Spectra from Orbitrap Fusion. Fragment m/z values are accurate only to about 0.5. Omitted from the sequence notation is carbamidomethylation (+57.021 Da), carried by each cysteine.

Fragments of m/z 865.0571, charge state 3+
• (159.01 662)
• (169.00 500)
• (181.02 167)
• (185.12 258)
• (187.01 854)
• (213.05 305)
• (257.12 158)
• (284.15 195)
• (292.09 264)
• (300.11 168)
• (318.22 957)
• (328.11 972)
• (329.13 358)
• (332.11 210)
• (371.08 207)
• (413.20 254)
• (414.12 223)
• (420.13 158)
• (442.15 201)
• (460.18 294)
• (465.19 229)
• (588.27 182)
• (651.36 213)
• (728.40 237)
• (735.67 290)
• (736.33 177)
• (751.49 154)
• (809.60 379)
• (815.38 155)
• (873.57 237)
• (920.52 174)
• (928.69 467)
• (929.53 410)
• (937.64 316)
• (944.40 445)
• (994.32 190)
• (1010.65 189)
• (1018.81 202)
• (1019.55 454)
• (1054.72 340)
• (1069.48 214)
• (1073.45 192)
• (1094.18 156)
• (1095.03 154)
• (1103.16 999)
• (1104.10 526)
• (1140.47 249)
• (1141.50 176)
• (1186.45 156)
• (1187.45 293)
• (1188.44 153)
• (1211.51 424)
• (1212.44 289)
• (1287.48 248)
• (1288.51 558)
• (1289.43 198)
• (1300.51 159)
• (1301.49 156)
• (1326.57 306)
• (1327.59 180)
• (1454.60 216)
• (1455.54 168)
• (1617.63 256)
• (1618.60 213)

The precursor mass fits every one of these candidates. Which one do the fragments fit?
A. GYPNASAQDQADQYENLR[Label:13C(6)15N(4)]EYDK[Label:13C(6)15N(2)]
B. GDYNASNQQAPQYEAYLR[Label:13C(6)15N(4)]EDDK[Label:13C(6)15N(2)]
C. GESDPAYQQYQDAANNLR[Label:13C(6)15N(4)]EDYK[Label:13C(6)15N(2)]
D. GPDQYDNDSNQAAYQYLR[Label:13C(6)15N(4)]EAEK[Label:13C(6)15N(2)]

Answer: C
Ion matches (b and y): 4 for A, 2 for B, 15 for C and 3 for D.

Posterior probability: 99%
Fragment annotation: 159.01 a2 | 169.00 b2-H2O | 187.01 b2 | 300.11 y2-H2O | 318.22 y2 | 371.08 b4-H2O | 728.40 y5 | 735.67 y18 3+ | 809.60 y13 2+ | 873.57 y14 2+ | 937.64 y15 2+ | 1018.81 y16 2+ | 1054.72 y17 2+ | 1069.48 y8 | 1094.18 y18-H2O 2+ | 1103.16 y18 2+ | 1140.47 y9 | 1141.50 y9 M+1 | 1211.51 y10 | 1212.44 y10 M+1 | 1326.57 y11 | 1327.59 y11 M+1 | 1454.60 y12 | 1455.54 y12 M+1 | 1617.63 y13 | 1618.60 y13 M+1